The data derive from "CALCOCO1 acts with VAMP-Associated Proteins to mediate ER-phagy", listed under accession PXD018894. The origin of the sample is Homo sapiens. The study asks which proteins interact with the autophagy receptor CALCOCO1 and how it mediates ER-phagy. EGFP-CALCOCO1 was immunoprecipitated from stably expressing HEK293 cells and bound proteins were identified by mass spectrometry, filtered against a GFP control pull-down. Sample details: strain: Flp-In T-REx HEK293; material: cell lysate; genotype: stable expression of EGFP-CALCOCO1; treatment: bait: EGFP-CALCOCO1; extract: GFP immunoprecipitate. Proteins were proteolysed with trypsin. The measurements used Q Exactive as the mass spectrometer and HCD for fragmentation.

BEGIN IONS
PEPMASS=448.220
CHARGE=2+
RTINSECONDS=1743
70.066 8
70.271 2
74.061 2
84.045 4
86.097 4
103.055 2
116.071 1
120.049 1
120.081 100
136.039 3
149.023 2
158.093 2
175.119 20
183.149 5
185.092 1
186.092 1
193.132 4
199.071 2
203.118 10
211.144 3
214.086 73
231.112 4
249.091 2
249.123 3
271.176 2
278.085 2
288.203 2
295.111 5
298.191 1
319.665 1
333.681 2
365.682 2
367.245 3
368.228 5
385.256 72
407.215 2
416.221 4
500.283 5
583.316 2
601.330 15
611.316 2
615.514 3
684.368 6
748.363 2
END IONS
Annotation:
175.119,y1 +R
288.203,y2 +I
385.256,y3 +P
500.283,y4 +D
601.330,y5 +T
748.363,y6 +M(ox)
295.111,b2 +FM(ox)
158.093,y1-NH3
271.176,y2-NH3
367.245,y3-H2O
368.228,y3-NH3
583.316,y5-H2O
684.368,y6-CH4SO
365.682,y6-H2O++
231.112,b2-CH4SO
416.221,precursor-CH4SO++
183.149,internal-PI-CO
211.144,internal-PI
249.091,internal-M(ox)T
70.066,imm(P)
74.061,imm(T)
86.097,imm(L/I)
120.081,imm(F)
Top hit: FM(ox)TDPIR (very high)
Modified residues: oxidation on M2; Formula: C39H62N10O12S; Theoretical neutral mass: 894.4269 Da; Matched intensity: 69%; Backbone bonds with an ion: 6 of 6; Organism: Homo sapiens; Observed mass: 894.425 Da